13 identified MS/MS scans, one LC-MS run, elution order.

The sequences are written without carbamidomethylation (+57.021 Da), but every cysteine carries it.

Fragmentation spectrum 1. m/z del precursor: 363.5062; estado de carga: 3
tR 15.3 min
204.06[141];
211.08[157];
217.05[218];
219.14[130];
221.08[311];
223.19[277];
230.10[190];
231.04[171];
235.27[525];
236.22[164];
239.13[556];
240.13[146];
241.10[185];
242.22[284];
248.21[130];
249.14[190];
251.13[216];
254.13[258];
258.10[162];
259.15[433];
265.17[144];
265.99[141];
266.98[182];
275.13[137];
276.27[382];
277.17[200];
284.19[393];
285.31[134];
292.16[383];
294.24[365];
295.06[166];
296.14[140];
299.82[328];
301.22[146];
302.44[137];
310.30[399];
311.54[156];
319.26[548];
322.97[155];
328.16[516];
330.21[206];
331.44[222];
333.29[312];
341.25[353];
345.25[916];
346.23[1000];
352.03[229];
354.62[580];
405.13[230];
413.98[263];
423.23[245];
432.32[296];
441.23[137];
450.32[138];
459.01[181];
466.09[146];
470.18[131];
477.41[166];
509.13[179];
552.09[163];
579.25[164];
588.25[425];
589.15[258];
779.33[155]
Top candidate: ATHINEEM(ox)K
Assignment confidence: 99%
Calculated mass: 1087.4968 Da
Precursor mass error: -0.0 ppm
Bonds covered: 3 of 8
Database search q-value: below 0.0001
Organism: Bacillus subtilis
Order taken from the database: A1-T2, I4-E7, M8-K9
Peak annotations: [(294.24, "y2 +M(ox)K"), (779.33, "y6"), (459.01, "y7^2 +H"), (310.30, "b3 +ATH"), (423.23, "y3 or b4")]

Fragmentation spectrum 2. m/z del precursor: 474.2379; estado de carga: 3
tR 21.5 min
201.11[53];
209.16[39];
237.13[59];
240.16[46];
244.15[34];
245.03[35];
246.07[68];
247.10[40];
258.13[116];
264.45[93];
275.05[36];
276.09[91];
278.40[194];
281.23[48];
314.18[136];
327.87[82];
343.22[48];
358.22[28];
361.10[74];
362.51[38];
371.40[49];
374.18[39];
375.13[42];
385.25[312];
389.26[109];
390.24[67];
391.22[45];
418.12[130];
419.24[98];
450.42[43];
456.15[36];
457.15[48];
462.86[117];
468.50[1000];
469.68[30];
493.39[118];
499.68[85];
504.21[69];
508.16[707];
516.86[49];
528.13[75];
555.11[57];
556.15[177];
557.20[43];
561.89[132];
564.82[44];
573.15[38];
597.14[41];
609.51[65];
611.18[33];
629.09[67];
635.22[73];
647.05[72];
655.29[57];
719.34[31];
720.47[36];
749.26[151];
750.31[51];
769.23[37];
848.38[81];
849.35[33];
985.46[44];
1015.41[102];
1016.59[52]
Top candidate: QAVHHVNMDIEK
Assignment confidence: 99%
Calculated mass: 1419.6929 Da
Precursor mass error: -0.7 ppm
Bonds covered: 8 of 11
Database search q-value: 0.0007
Organism: Bacillus subtilis
Order taken from the database: Q1-V3, E11-K12
Peak annotations: [(276.09, "y2 +EK"), (389.26, "y3 +I"), (504.21, "y4 +D"), (635.22, "y5 +M"), (749.26, "y6 +N"), (848.38, "y7 +V"), (985.46, "y8 +H"), (493.39, "y8^2"), (561.89, "y9^2 +H"), (516.86, "b9^2"), (258.13, "y2-H2O"), (418.12, "b4-H2O"), (556.15, "b5-NH3"), (655.29, "b6-NH3"), (327.87, "b6-H2O^2"), (1015.41, "b9-NH3"), (508.16, "b9-H2O^2 or b9-NH3^2"), (468.50, "parent-H2O^3"), (557.20, "b5-NH3+i"), (750.31, "y6+i"), (849.35, "y7+i"), (1016.59, "b9-NH3+i")]

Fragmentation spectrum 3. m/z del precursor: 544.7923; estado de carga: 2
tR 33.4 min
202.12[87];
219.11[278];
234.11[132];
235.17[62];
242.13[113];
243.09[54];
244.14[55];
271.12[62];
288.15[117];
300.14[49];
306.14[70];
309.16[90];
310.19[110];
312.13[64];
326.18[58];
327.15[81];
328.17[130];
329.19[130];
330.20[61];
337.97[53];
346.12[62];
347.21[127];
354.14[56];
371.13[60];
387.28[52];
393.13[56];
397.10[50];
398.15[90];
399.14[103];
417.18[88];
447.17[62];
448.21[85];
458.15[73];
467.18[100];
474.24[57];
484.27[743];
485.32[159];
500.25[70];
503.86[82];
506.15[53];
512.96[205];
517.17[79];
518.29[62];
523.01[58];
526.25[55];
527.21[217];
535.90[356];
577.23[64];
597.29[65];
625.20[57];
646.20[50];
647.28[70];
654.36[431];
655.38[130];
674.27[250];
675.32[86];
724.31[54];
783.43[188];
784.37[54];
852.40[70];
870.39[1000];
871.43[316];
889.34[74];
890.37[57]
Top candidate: AM(ox)SEGIPVIR
Assignment confidence: 99%
Calculated mass: 1087.5696 Da
Precursor mass error: +0.4 ppm
Bonds covered: 7 of 9
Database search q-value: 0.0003
Organism: Bacillus subtilis
Order taken from the database: A1-M2, I9-R10
Peak annotations: [(288.15, "y2 +IR"), (387.28, "y3 +V"), (484.27, "y4 +P"), (597.29, "y5 +I"), (654.36, "y6 +G"), (328.17, "y6^2"), (783.43, "y7 +E"), (870.39, "y8 +S"), (219.11, "b2 +AM(ox)"), (306.14, "b3 +S"), (271.12, "y2-NH3"), (467.18, "y4-NH3"), (852.40, "y8-H2O"), (417.18, "b4-H2O"), (577.23, "a6"), (674.27, "a7"), (535.90, "parent-H2O^2"), (485.32, "y4+i"), (655.38, "y6+i"), (784.37, "y7+i"), (871.43, "y8+i")]

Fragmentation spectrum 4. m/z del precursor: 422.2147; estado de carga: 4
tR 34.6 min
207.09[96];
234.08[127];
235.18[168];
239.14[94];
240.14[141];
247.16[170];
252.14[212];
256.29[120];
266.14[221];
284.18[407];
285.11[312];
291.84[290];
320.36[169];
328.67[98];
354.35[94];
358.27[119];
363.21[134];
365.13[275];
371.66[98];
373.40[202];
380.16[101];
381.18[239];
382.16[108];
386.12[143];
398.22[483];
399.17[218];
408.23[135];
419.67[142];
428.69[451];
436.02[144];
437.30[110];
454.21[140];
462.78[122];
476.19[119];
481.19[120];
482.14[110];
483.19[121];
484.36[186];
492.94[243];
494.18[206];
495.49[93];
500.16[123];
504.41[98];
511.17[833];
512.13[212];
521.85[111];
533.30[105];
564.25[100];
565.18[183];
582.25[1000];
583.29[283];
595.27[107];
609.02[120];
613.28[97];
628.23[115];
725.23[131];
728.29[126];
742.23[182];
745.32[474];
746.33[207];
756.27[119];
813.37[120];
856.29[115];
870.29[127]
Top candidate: ANFHTLEQYALNHK
Assignment confidence: 99%
Calculated mass: 1684.8322 Da
Precursor mass error: -1.5 ppm
Bonds covered: 7 of 13
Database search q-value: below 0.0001
Organism: Bacillus subtilis
Order taken from the database: A1-H4, T5-E7, H13-K14
Peak annotations: [(284.18, "y2 +HK"), (398.22, "y3 +N"), (511.17, "y4 +L"), (582.25, "y5 +A"), (745.32, "y6 +Y"), (437.30, "y7^2 +Q"), (609.02, "y10^2 +TLE"), (813.37, "b7"), (266.14, "y2-H2O"), (380.16, "y3-H2O"), (512.13, "y4+i"), (583.29, "y5+i"), (746.33, "y6+i")]

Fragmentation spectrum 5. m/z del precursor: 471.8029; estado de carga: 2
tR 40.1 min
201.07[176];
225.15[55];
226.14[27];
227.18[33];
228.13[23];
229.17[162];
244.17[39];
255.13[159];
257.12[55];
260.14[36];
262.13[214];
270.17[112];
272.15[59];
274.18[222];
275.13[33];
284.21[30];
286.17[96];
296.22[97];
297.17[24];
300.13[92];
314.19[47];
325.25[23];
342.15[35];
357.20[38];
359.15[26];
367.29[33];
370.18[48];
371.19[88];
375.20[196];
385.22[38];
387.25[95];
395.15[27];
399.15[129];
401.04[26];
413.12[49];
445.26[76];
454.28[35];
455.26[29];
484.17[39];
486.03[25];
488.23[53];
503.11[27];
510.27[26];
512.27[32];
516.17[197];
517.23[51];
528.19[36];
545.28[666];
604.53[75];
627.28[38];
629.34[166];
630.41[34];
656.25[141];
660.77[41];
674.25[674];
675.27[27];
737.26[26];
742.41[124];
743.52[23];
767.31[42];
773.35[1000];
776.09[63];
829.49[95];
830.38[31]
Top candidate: LSLLAGQIK
Assignment confidence: 90%
Calculated mass: 941.5910 Da
Precursor mass error: +0.3 ppm
Bonds covered: 6 of 8
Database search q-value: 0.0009
Organism: Bacillus subtilis
Order taken from the database: G6-Q7, I8-K9
Peak annotations: [(260.14, "y2 +IK"), (445.26, "y4 +GQ"), (516.17, "y5 +A"), (629.34, "y6 +L"), (742.41, "y7 +L"), (829.49, "y8 +S"), (201.07, "b2 +LS"), (314.19, "b3 +L"), (370.18, "y3-H2O"), (371.19, "y3-NH3"), (296.22, "b3-H2O"), (286.17, "a3"), (517.23, "y5+i"), (630.41, "y6+i"), (743.52, "y7+i"), (830.38, "y8+i")]

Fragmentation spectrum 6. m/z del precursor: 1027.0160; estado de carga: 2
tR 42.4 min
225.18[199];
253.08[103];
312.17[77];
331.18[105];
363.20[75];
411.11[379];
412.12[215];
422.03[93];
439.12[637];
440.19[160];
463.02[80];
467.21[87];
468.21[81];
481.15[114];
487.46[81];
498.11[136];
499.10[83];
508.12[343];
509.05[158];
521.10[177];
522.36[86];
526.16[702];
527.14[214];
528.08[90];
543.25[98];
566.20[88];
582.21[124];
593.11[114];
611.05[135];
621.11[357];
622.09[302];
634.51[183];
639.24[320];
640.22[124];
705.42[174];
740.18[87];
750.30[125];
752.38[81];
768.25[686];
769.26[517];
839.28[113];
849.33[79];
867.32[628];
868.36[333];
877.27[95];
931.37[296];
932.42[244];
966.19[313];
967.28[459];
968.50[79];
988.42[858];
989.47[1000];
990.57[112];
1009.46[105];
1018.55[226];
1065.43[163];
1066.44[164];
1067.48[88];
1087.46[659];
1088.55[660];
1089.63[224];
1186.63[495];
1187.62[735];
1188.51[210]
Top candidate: DADHSIEVVVGPEAITGSTR
Assignment confidence: 99%
Calculated mass: 2052.0124 Da
Precursor mass error: +2.5 ppm
Bonds covered: 11 of 19
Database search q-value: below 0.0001
Organism: Bacillus subtilis
Order taken from the database: D1-H4, P12-E13, A14-I15, T16-G17, S18-R20
Peak annotations: [(363.20, "y3 +STR"), (521.10, "y5 +TG"), (705.42, "y7 +AI"), (931.37, "y9 +PE"), (988.42, "y10 +G"), (1087.46, "y11 +V"), (1186.63, "y12 +V"), (439.12, "b4"), (526.16, "b5 +S"), (639.24, "b6 +I"), (768.25, "b7 +E"), (867.32, "b8 +V"), (1065.43, "b10 +VV"), (508.12, "b5-H2O"), (621.11, "b6-H2O"), (750.30, "b7-H2O"), (849.33, "b8-H2O"), (411.11, "a4"), (498.11, "a5"), (740.18, "a7"), (839.28, "a8"), (440.19, "b4+i"), (509.05, "b5-H2O+i"), (527.14, "b5+i"), (640.22, "b6+i"), (868.36, "b8+i")]

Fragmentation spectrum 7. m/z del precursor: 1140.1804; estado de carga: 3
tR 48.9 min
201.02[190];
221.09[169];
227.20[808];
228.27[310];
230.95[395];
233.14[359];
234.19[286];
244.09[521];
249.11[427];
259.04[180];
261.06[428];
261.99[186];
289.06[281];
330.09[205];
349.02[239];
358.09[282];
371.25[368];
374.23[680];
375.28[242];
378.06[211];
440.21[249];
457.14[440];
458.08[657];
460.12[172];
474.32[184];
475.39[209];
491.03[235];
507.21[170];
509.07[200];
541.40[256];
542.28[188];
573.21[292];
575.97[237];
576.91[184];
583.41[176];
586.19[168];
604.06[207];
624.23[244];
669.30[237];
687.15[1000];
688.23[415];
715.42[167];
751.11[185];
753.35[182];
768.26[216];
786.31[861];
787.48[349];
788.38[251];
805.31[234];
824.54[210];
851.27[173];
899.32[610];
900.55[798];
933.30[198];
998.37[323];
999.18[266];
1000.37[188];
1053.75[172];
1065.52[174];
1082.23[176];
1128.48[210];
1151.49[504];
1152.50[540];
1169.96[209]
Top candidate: LIM(ox)TEEANYCIAEAFNSGCTEVLVNDSHSK
Assignment confidence: 90%
Calculated mass: 3417.5163 Da
Precursor mass error: +0.9 ppm
Bonds covered: 12 of 29
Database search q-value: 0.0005
Organism: Bacillus subtilis
Order taken from the database: E6-Y9, C10-E21, H28-K30
Peak annotations: [(371.25, "y3 +HSK"), (458.08, "y4 +S"), (573.21, "y5 +D"), (687.15, "y6 +N"), (786.31, "y7 +V"), (899.32, "y8 +L"), (998.37, "y9 +V"), (1169.96, "y21^2"), (227.20, "b2 +LI"), (374.23, "b3 +M(ox)"), (475.39, "b4 +T"), (604.06, "b5 +E"), (440.21, "y4-H2O"), (669.30, "y6-H2O"), (768.26, "y7-H2O"), (457.14, "b4-H2O"), (586.19, "b5-H2O"), (933.30, "y17^2 or y25-H2O^3"), (375.28, "b3+i"), (688.23, "y6+i"), (787.48, "y7+i")]

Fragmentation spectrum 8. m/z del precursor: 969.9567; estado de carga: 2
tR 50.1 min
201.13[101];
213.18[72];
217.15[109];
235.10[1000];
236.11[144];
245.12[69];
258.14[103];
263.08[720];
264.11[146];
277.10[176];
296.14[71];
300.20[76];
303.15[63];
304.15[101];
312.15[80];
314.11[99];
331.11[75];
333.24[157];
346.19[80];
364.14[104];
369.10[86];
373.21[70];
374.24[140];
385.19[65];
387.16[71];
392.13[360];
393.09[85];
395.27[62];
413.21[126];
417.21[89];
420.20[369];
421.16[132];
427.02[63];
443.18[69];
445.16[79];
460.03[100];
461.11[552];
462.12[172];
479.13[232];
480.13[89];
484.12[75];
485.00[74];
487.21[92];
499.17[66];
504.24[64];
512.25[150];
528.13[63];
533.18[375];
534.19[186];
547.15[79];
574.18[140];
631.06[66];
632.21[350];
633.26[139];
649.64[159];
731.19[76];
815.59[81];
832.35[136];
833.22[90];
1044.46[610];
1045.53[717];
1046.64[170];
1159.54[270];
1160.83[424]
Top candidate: DFESLGMDPDTVVLSGEK
Assignment confidence: 99%
Calculated mass: 1937.8928 Da
Precursor mass error: +3.1 ppm
Bonds covered: 10 of 17
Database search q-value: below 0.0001
Organism: Bacillus subtilis
Order taken from the database: D1-F2, L5-M7, P9-D10, T11-V12, G16-K18
Peak annotations: [(333.24, "y3 +GEK"), (420.20, "y4 +S"), (533.18, "y5 +L"), (632.21, "y6 +V"), (832.35, "y8 +TV"), (1044.46, "y10 +PD"), (1159.54, "y11 +D"), (263.08, "b2 +DF"), (392.13, "b3 +E"), (479.13, "b4 +S"), (258.14, "y2-H2O"), (245.12, "b2-H2O"), (374.24, "b3-H2O"), (461.11, "b4-H2O"), (574.18, "b5-H2O"), (631.06, "b6-H2O"), (235.10, "a2"), (364.14, "a3"), (393.09, "b3+i"), (421.16, "y4+i"), (462.12, "b4-H2O+i"), (480.13, "b4+i"), (633.26, "y6+i"), (833.22, "y8+i")]

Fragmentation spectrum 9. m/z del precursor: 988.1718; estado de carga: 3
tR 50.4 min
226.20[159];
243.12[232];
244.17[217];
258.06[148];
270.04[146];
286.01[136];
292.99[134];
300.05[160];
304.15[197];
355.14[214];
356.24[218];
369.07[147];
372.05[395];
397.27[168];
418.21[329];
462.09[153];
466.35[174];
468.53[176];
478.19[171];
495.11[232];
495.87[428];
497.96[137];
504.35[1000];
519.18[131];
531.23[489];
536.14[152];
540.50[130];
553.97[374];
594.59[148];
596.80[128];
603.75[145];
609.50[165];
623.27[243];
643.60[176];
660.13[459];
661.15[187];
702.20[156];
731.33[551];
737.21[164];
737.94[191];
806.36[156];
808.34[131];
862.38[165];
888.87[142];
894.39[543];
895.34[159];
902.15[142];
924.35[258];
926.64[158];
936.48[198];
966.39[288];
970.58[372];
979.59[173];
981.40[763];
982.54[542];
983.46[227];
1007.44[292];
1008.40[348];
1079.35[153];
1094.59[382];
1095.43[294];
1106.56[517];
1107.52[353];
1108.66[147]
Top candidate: QAALRPDAIAVVYENQELSYAELNER
Assignment confidence: 99%
Calculated mass: 2961.4832 Da
Precursor mass error: +3.5 ppm
Bonds covered: 11 of 25
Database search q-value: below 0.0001
Organism: Bacillus subtilis
Order taken from the database: Q1-I9, V12-E17, E25-R26
Peak annotations: [(304.15, "y2 +ER"), (418.21, "y3 +N"), (531.23, "y4 +L"), (660.13, "y5 +E"), (731.33, "y6 +A"), (894.39, "y7 +Y"), (981.40, "y8 +S"), (1094.59, "y9 +L"), (936.48, "b9"), (1007.44, "b10 +A"), (504.35, "b10^2"), (1106.56, "b11 +V"), (553.97, "b11^2"), (243.12, "a3"), (806.36, "b15^2 or b8-NH3"), (661.15, "y5+i"), (895.34, "y7+i"), (982.54, "y8+i"), (1095.43, "y9+i"), (1107.52, "b11+i")]

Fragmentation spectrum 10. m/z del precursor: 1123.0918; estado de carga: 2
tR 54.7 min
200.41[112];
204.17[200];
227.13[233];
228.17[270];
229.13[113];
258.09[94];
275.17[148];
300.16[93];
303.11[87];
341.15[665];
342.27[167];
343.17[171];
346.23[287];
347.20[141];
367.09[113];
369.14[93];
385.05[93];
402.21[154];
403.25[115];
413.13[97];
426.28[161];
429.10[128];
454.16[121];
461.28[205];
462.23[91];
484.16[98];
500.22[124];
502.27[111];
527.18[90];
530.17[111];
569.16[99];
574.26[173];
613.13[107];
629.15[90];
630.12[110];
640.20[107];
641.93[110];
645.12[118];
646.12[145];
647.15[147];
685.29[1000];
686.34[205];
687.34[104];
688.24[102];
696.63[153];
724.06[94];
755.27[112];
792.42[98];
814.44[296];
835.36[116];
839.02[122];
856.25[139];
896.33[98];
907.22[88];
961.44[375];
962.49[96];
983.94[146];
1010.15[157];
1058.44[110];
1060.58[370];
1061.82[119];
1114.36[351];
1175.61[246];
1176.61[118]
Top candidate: LLNIDADTLTDVFEPGEVKR
Assignment confidence: 99%
Calculated mass: 2244.1638 Da
Precursor mass error: +2.3 ppm
Bonds covered: 14 of 19
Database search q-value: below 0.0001
Organism: Bacillus subtilis
Order taken from the database: L9-T10, P15-E17, K19-R20
Peak annotations: [(303.11, "y2 +KR"), (402.21, "y3 +V"), (685.29, "y6 +PGE"), (814.44, "y7 +E"), (961.44, "y8 +F"), (1060.58, "y9 +V"), (1175.61, "y10 +D"), (839.02, "y15^2"), (1010.15, "y18^2 +NID"), (227.13, "b2 +LL"), (341.15, "b3 +N"), (454.16, "b4 +I"), (569.16, "b5 +D"), (640.20, "b6 +A"), (755.27, "b7 +D"), (856.25, "b8 +T"), (426.28, "a4"), (1114.36, "parent-H2O^2"), (686.34, "y6+i"), (962.49, "y8+i"), (1176.61, "y10+i")]

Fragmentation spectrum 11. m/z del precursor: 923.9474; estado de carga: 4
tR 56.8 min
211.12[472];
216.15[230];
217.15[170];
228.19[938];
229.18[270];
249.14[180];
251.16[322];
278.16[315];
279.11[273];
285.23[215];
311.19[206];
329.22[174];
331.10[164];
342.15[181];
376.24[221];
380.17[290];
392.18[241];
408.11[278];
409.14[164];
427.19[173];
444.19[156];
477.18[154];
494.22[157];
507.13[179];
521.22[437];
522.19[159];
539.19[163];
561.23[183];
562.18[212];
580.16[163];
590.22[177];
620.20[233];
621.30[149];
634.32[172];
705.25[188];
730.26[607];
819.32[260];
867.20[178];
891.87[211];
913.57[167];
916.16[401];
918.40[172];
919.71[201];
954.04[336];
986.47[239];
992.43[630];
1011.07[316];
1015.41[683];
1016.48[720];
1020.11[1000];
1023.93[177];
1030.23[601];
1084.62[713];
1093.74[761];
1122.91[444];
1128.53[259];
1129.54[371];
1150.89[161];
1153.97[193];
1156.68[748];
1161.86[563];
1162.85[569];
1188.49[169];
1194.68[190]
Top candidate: LNTDYIDLFYIHFPDEHTPKDEAVNALNEMK
Assignment confidence: 90%
Calculated mass: 3691.7505 Da
Precursor mass error: +2.7 ppm
Bonds covered: 12 of 30
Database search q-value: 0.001
Organism: Bacillus subtilis
Order taken from the database: L1-N2, Y5-L8, F9-I11, H12-D15, E16-A23, N28-E29, M30-K31
Peak annotations: [(278.16, "y2 +MK"), (521.22, "y4 +NE"), (634.32, "y5 +L"), (705.25, "y6 +A"), (819.32, "y7 +N"), (918.40, "y8 +V"), (913.57, "y16^2"), (1161.86, "y20^2"), (916.16, "y23^3 +FYI"), (228.19, "b2 +LN"), (329.22, "b3 +T"), (444.19, "b4 +D"), (211.12, "b2-NH3"), (311.19, "b3-H2O"), (427.19, "b4-NH3"), (590.22, "b5-NH3"), (919.71, "parent-H2O^4"), (522.19, "y4+i")]

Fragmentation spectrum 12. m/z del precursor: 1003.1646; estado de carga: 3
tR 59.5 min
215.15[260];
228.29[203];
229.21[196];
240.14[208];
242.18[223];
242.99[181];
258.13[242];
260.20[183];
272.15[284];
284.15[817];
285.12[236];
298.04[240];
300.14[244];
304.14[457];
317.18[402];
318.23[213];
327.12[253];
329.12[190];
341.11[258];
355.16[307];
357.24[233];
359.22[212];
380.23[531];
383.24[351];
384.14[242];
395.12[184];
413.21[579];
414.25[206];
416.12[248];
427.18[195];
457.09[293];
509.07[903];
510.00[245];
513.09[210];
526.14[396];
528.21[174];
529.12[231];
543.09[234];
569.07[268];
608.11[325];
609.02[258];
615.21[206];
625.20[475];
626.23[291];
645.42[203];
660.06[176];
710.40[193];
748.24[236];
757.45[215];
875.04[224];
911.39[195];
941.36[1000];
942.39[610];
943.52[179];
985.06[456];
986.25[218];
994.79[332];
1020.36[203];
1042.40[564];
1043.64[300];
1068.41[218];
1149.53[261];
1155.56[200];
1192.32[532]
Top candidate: (pyro)-QNPGEVCPAKWEEGGETLTPSLDLVGKI
Assignment confidence: 90%
Calculated mass: 3006.4645 Da
Precursor mass error: +2.5 ppm
Bonds covered: 11 of 27
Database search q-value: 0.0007
Organism: Bacillus subtilis
Order taken from the database: Q1-G4, C7-T17, P20-S21, L22-D23, K27-I28
Peak annotations: [(260.20, "y2 +KI"), (317.18, "y3 +G"), (416.12, "y4 +V"), (529.12, "y5 +L"), (757.45, "y7 +LD"), (941.36, "y9 +PS"), (1042.40, "y10 +T"), (1155.56, "y11 +L"), (380.23, "b4"), (509.07, "b5 +E"), (608.11, "b6 +V"), (300.14, "y3-NH3"), (510.00, "b5+i"), (942.39, "y9+i")]

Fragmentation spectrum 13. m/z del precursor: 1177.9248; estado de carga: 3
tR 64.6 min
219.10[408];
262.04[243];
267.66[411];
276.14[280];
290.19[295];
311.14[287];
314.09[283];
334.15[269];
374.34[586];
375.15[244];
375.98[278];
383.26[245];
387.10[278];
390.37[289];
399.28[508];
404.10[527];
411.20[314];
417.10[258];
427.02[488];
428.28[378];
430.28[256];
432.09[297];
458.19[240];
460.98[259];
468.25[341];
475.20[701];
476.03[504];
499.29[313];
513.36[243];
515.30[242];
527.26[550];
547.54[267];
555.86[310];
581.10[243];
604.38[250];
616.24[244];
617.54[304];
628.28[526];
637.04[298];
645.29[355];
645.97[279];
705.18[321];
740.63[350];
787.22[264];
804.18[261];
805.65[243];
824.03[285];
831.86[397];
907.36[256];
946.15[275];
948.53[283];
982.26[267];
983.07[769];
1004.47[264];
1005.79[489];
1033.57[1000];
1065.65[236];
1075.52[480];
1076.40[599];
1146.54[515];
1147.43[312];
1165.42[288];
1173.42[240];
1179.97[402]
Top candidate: AM(ox)ANAGISVDFFNITPSEIVYTVAGNKTETAQR
Assignment confidence: 90%
Calculated mass: 3530.7351 Da
Precursor mass error: +4.9 ppm
Bonds covered: 11 of 32
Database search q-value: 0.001
Order taken from the database: A1-M2, A5-I7, S8-F12, N13-T22, G25-K27, E29-T30, A31-R33
Peak annotations: [(374.34, "y3 +AQR"), (604.38, "y5 +ET"), (705.18, "y6 +T"), (1004.47, "y9 +GNK"), (1075.52, "y10 +A"), (1146.54, "y21^2"), (219.10, "b2 +AM(ox)"), (290.19, "b3 +A"), (404.10, "b4 +N"), (645.29, "b7 +AGI"), (1179.97, "b22^2"), (387.10, "b4-NH3"), (262.04, "a3"), (458.19, "b5-NH3 or y4-NH3"), (475.20, "y4 or b5")]

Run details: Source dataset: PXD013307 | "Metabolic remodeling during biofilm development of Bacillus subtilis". The analysed material came from Bacillus subtilis subsp. subtilis NCIB 3610 = ATCC 6051 = DSM 10. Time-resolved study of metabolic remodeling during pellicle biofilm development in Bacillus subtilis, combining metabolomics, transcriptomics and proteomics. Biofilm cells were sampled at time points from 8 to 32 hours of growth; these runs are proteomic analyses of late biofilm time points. The sample: strain: NCIB 3610; material: pellicle biofilm cells; time: 28 h. Proteolysis was carried out with trypsin. Frag. method: HCD. Fragment masses are of low resolution, good to about 0.5 m/z.